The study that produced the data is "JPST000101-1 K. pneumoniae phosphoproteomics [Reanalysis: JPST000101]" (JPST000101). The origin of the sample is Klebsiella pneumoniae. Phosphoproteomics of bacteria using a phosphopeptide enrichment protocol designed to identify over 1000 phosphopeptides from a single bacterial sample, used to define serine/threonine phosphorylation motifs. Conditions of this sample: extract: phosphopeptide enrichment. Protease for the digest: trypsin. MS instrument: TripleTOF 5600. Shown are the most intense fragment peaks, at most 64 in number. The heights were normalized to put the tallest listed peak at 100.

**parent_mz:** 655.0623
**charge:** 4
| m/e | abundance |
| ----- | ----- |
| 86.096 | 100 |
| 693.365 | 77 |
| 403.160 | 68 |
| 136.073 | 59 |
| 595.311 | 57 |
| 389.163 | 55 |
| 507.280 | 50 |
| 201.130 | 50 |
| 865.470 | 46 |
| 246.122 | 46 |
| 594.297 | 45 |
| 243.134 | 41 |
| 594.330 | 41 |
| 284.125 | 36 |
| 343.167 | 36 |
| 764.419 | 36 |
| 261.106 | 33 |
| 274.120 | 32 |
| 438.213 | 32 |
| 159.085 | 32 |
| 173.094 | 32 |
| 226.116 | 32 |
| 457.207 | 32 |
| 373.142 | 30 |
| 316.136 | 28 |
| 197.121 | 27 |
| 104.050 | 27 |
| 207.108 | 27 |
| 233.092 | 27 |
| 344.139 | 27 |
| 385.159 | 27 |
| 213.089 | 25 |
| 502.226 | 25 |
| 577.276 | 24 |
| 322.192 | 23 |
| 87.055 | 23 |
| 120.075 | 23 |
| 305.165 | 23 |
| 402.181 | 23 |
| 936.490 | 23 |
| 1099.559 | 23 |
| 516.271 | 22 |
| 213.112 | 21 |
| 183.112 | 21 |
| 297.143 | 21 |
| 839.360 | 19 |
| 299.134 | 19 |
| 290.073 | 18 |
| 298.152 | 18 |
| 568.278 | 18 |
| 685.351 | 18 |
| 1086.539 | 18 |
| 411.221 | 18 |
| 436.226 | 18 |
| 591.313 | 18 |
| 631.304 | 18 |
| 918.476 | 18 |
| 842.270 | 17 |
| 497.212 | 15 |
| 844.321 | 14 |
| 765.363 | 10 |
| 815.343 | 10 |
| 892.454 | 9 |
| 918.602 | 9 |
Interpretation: VEC[Carbamidomethyl]LELDNLMETAYATAVSANFR
Match confidence: very likely
Modified residues: carbamidomethylation on C3 | Molecular formula: C112H177N29O39S2 | Precursor error: +0.0 ppm | Share of listed intensity explained: 31% | Bonds covered: 9 of 22 | Observed mass: 2616.220 Da
What each peak is: immonium L/I at 86.10 | immonium N at 87.06 | immonium M at 104.05 | immonium Y at 136.07 | y2-NH3 at 305.17 | y2 at 322.19 | y3 at 436.23 | b4 at 502.23 | y5-NH3 at 577.28 | y5 at 594.30 | y6 at 693.37 | y7 at 764.42 | y8 at 865.47 | y9-H2O at 918.48 | y9 at 936.49 | y10 at 1099.56